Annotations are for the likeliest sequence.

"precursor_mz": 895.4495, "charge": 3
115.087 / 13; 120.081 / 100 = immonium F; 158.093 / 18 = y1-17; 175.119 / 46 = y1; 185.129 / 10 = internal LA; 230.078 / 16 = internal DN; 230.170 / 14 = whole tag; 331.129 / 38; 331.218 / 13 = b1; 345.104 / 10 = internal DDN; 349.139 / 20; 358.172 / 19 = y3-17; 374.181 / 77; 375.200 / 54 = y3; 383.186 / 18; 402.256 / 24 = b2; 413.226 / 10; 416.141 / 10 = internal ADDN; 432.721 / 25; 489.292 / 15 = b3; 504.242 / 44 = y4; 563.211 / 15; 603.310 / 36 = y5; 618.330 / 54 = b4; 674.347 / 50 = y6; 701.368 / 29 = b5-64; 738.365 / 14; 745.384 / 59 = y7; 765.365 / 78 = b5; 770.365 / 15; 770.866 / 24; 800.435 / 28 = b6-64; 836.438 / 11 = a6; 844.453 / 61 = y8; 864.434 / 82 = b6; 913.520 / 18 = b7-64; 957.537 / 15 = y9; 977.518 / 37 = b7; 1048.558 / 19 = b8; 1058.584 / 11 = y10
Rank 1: (tmt)-TASEM(ox)VLADDNFSTIVAAVEE(me)GR (0.85)
Elemental formula: C111[13C]4H187N28[15N]O42S | Error: +2.0 ppm | Explained intensity: 78% | Backbone bonds with an ion: 17 of 22 | Observed mass: 2683.327 Da | Stretches of unproven order: D9-S13, E21-G22

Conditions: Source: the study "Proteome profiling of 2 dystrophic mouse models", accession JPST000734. Sampled organism(s): Mus musculus. Recorded for this sample: strain: C57BL/6 background; material: tibialis anterior muscle; health: mixed: healthy and Duchenne muscular dystrophy models; time: 80 weeks of age; multiplexed genotypes: wild type, mdx, mdx52 (3 mice each); fraction: IEF fraction 10. Digested with trypsin. Fragmentation: HCD; instrument: Q Exactive.